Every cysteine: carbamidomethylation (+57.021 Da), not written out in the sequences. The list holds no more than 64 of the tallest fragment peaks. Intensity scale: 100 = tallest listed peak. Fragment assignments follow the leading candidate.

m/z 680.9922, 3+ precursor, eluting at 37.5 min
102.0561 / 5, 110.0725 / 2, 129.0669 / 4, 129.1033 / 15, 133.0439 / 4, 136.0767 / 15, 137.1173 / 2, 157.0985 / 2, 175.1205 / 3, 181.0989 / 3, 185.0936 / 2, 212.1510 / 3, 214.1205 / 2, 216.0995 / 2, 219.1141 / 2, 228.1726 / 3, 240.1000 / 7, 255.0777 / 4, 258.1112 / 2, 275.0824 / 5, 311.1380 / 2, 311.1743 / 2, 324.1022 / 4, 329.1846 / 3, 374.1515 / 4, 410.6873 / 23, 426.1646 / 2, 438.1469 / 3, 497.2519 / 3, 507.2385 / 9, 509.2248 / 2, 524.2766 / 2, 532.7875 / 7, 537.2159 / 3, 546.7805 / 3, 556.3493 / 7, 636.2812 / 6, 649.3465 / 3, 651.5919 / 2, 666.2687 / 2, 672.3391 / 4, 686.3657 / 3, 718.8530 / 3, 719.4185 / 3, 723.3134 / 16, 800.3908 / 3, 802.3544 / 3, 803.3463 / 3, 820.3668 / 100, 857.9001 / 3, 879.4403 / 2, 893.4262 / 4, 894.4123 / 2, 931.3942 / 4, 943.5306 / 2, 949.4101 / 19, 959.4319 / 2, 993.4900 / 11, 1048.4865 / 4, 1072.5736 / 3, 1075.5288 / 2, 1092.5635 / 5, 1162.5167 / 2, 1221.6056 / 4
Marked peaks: [(102.0561, "imm E"), (133.0439, "imm C(cam)"), (136.0767, "imm Y"), (157.0985, "internal-PS-CO"), (175.1205, "y1+"), (185.0936, "internal-PS"), (214.1205, "internal-NV"), (216.0995, "internal-NT"), (228.1726, "b2+"), (275.0824, "internal-CN"), (311.1743, "internal-NTI-H2O"), (324.1022, "internal-YC"), (329.1846, "internal-NTI"), (374.1515, "internal-CNV"), (410.6873, "y7++"), (438.1469, "internal-YCN"), (497.2519, "b8++"), (507.2385, "y4+"), (537.2159, "internal-YCNV"), (546.7805, "b9++"), (556.3493, "b5+"), (636.2812, "y5+"), (719.4185, "b6+"), (723.3134, "y6+"), (802.3544, "y7-H2O+"), (803.3463, "y7-NH3+"), (820.3668, "y7+"), (879.4403, "b7+"), (931.3942, "y8-H2O+"), (949.4101, "y8+"), (993.4900, "b8+"), (1048.4865, "y9+"), (1075.5288, "b9-NH3+"), (1092.5635, "b9+"), (1162.5167, "y10+"), (1221.6056, "b10+")]
Proposed peptide: VKNTIYCNVEPSESNMR - 99%
Chemical formula: C84H137N25O30S2
Intensity explained: 76%
Protein's organism: Homo sapiens
Observed mass: 2039.955 Da
Order not fixed by the main ion series: V1-K2, N3-I5, S14-M16

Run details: Origin (species): Homo sapiens. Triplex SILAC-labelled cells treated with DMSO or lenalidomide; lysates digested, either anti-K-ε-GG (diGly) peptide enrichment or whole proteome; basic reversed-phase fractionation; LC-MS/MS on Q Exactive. Experimental condition: extract: whole proteome; method: triplex SILAC (light/medium/heavy), basic reversed-phase fractionation, Q Exactive; silac mix: light DMSO, medium lenalidomide 1 uM, heavy lenalidomide 10 uM; fraction: 20. Digest: trypsin. Fragmentation = HCD.